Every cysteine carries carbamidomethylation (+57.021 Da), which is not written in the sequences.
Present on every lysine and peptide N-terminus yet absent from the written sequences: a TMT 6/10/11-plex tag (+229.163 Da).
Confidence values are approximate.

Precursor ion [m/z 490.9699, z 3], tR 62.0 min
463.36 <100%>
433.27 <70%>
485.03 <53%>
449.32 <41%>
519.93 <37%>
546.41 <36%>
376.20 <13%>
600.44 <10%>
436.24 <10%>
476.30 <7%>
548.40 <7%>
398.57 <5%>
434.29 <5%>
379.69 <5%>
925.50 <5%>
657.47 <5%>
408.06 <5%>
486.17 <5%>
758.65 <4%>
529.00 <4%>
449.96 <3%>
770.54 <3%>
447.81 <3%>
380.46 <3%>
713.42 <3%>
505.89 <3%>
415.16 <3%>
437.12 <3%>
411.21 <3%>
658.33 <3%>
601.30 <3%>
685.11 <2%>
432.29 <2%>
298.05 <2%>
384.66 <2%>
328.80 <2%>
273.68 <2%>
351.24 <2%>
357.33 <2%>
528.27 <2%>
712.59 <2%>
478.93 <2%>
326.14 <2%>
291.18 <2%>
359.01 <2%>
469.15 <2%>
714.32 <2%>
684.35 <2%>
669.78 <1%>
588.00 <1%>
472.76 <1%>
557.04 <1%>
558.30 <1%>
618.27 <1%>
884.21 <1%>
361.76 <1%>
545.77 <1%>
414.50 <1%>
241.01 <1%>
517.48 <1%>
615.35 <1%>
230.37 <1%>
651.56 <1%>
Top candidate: EQLLT[Dehydrated]ELGK 70%; EQLLTE[Dehydrated]LGK 20%
The site of the modification is ambiguous.
Source protein: Spectrin alpha chain, erythrocytic 1 (Spta1, P08032); Organism: Mus musculus; Neutral mass: 1469.888 Da
Annotation (first sequence): 273.68 (y3++); 376.20 (y1); 379.69 (y5++); 433.27 (y2); 434.29 (y2 isotope); 436.24 (y6++); 463.36 (b6++); 485.03 (precursor-H2O+++); 519.93 (b7++); 546.41 (y3); 600.44 (b3); 601.30 (b3 isotope); 713.42 (b4); 714.32 (b4 isotope); 925.50 (b6)

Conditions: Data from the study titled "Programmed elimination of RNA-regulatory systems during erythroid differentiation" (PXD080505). Species listed for the study: Homo sapiens and Mus musculus. Experimental condition: material: sorted blood reticulocytes; method: TMT multiplexed, SPS-MS3 with FAIMS; fraction: BPRP fraction 08. Digestion was done with trypsin. Fragmentation = CID. Fragments were measured at unit resolution, so match them within 0.5 m/z.